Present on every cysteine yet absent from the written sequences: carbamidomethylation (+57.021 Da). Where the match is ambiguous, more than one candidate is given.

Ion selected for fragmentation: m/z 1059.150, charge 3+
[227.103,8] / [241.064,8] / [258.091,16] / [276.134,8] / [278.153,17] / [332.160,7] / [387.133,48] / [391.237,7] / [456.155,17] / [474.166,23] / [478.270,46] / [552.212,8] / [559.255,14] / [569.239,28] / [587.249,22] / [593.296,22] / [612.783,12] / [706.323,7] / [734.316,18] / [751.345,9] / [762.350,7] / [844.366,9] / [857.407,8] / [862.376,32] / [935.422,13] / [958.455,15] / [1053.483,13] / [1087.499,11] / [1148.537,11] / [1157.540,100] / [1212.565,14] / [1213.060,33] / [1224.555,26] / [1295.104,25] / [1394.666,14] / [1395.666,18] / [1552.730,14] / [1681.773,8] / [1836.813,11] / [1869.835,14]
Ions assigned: 278.153 y2 +MK | 391.237 y3 +I | 478.270 y4 +S | 593.296 y5 +N(+0.98) | 857.407 y7 +TY | 958.455 y8 +T | 1087.499 y9 +E | 1224.555 y10 +H | 612.783 y10^2 | 1394.666 y12 +GI | 1552.730 y14 +SA | 1681.773 y15 +E | 1869.835 y17 +GM | 935.422 y17^2 | 1157.540 y21^2 | 1295.104 y23^2 +FQ | 258.091 b2 +CP | 387.133 b3 +E | 474.166 b4 +S | 587.249 b5 +L | 734.316 b6 +F | 862.376 b7 +Q | 1148.537 y21-H2O^2 | 1212.565 y22-H2O^2 | 1213.060 y22-NH3^2 | 456.155 b4-H2O | 569.239 b5-H2O | 844.366 b7-H2O | 559.255 a5 | 706.323 a6 | 1053.483 p-NH3^3 | 227.103 internal PE | 276.134 internal FQ | 332.160 internal PSF | 1395.666 y12 13C
Candidate sequences:
- CPESLFQPSFLGMESAGIHETTYN(+0.98)SIMK [almost certain, 99%]
Theoretical neutral mass: 3174.4348 Da
Explained intensity: 94%
Precursor neutral mass: 3174.428 Da
Residues the ladder does not order: C1-P2, P8-L11, G12-M13, S15-A16, G17-I18, T22-Y23, M27-K28

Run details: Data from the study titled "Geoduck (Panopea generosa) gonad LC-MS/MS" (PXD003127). Proteins were cut into peptides with trypsin. Instrument: Q Exactive, HCD.